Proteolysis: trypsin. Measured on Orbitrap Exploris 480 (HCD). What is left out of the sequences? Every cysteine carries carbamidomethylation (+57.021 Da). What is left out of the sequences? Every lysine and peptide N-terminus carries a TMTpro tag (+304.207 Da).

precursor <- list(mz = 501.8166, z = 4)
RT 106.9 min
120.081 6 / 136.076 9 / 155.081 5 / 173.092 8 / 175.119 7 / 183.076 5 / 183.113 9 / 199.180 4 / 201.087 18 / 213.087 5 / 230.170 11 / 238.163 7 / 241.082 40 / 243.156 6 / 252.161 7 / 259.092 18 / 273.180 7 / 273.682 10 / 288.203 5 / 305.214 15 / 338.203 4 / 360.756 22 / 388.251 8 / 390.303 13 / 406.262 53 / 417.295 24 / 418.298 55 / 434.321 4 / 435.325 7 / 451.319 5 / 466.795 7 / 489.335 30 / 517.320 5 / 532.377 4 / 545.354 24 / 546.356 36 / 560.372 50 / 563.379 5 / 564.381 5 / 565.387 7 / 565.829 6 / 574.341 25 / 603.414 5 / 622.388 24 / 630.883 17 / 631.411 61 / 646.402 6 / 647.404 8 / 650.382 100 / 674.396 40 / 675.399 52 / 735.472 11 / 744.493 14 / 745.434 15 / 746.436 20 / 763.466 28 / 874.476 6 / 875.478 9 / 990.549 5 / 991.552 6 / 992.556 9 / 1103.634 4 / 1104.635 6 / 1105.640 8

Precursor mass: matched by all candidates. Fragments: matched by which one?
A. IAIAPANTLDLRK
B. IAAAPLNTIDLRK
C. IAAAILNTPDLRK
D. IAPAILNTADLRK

C, that is, IAAAILNTPDLRK. b and y ions matched: 4 for A, 6 for B, 11 for C and 4 for D.

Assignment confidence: 99%
Fragment annotation: 451.319 = y1, 360.756 = y3(2+), 466.795 = y5(2+), 517.320 = y6(2+), 574.341 = y7(2+), 630.883 = y8(2+), 418.298 = b1, 489.335 = b2, 560.372 = b3, 631.411 = b4, 744.493 = b5, 565.829 = y7-NH3(2+), 390.303 = a1, 532.377 = a3, 603.414 = a4, 305.214 = intact tag